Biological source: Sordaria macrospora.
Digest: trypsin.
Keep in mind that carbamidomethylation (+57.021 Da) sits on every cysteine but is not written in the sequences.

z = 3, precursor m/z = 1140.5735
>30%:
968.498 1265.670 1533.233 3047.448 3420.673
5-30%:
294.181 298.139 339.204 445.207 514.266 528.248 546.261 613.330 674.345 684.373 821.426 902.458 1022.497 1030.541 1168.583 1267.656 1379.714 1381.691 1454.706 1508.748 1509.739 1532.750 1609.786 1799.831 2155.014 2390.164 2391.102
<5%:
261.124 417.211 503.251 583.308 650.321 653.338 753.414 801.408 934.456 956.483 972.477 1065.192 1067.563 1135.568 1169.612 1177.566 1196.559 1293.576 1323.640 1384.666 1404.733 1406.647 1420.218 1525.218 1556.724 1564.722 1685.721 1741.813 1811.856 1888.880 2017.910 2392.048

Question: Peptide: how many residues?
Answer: Residues: 29.

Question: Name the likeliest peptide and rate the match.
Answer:
1. DLKPEAFTKPYLEFMTENPTVFHAVGYFK, 0.99

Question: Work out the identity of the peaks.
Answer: 1265.670 -> y11+, 968.498 -> y8+, 1379.714 -> y12+, 674.345 -> PEAFTK internal, 684.373 -> y6+, 1609.786 -> y14+, 514.266 -> y4+, 821.426 -> y7+, 298.139 -> PEA internal, 1030.541 -> b9+, 613.330 -> y5+, 294.181 -> y2+, 339.204 -> b3-H2O+, 2155.014 -> b18+, 445.207 -> PEAF internal, 1508.748 -> y13+, 902.458 -> b8+, 2390.164 -> y20+, 1168.583 -> b20-NH3++, 261.124 -> PY internal, 801.408 -> b7+, 503.251 -> PYLE internal, 650.321 -> PYLEF internal, 1067.563 -> y9+, 583.308 -> b5+, 653.338 -> PTVFHA internal, 956.483 -> b16++

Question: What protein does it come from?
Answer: Vacuolar aminopeptidase 1 (SMACR_04402, A0A8S8ZKZ4), residues 55 to 83.

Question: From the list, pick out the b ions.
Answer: b5, b7, b8, b9, b16 and b18.